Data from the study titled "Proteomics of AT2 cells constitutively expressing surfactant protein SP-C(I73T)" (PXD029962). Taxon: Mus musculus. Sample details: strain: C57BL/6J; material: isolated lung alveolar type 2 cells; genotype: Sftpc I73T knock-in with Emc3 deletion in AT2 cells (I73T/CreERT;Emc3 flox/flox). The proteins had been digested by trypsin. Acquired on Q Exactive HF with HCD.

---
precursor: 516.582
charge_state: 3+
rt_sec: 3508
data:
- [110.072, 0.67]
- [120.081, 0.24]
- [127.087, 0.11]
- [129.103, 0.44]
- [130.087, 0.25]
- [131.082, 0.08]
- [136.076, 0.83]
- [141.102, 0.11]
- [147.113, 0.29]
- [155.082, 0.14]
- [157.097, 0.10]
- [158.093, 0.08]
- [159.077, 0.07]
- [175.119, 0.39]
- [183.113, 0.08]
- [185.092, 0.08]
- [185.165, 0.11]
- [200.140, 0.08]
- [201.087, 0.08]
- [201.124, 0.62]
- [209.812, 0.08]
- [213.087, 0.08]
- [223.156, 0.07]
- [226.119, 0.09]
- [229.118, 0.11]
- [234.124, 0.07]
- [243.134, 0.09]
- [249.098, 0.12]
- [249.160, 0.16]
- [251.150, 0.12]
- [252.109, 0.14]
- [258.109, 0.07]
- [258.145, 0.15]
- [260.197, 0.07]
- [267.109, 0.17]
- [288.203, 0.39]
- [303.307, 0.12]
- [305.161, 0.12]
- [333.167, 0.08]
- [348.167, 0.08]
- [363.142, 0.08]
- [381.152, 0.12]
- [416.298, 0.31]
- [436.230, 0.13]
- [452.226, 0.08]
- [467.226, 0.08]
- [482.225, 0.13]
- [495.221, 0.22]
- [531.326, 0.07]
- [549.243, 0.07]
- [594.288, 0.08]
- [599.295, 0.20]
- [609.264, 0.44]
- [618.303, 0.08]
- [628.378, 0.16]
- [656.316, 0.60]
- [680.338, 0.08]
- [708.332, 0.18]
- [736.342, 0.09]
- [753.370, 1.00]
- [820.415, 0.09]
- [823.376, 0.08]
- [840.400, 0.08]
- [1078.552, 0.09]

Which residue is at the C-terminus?
Arginine, R.

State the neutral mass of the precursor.
Neutral mass = 3 × (m/z − 1.00728) = 1546.724 Da.

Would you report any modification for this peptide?
The answer is no.

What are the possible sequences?
DLEHNVSPGYNFR - confident, 99%

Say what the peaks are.
y1 at 175.12 | y3 at 436.23 | y4 at 599.30 | y5 at 656.32 | y6 at 753.37 | y7 at 840.40 | b2 at 229.12 | b4 at 495.22 | b5 at 609.26 | b6 at 708.33 | y1-NH3 at 158.09 | y2-NH3 at 305.16 | y6-NH3 at 736.34 | y7-NH3 at 823.38 | a2 at 201.12 | a4 at 467.23 | a6 at 680.34 | internal PG-CO at 127.09 | internal PG at 155.08 | internal SP-CO at 157.10 | internal SP at 185.09 | internal LE at 243.13 | internal EH-H2O at 249.10 | internal HN at 252.11 | internal EH at 267.11 | internal EHN-H2O at 363.14 | internal EHN at 381.15 | immonium H at 110.07 | immonium F at 120.08 | immonium Y at 136.08

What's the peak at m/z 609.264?
The peak at m/z 609.264 comes from b5, that is, the first 5 residues (DLEHN), charge 1+.

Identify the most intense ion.
The annotation at m/z 753.370 is y6, which stands for the last 6 residues (PGYNFR), charge 1+.

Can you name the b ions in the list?
b2, b4, b5 and b6.